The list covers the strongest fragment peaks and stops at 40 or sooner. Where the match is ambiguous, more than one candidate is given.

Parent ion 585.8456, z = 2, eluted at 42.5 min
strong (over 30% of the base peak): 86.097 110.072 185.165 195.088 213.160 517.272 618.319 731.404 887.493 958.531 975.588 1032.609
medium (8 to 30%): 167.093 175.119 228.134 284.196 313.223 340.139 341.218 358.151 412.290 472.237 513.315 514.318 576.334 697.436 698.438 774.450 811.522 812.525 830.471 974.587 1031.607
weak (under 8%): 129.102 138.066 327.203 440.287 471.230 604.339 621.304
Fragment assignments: 86.097 immonium L/I, 175.119 y1, 185.165 a2, 213.160 b2, 228.134 int(VAG), 284.196 b3, 313.223 a4, 327.203 int(VAGV), 341.218 b4, 412.290 a5, 440.287 b5, 517.272 y5, 618.319 y6, 731.404 y7, 830.471 y8, 887.493 y9, 958.531 y10
Shortlist: {"LVAGVLTPSTGR": 0.99}
Mods: none; Molecular formula: C51H91N15O16; Calculated mass: 1169.6768 Da; Intensity explained: 54%; Bonds covered: 7 of 11; Species: Paracoccus denitrificans; Precursor neutral mass: 1169.677 Da; Order not shown by the fragments: L1-V2, P8-G11

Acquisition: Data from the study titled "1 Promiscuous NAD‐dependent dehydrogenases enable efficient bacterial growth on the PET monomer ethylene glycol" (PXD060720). Sample from Paracoccus denitrificans SD1. Sample conditions: material: cells. The digesting enzyme was trypsin. The peptide ions were fragmented by HCD; the mass spectrometer was Orbitrap Exploris 480.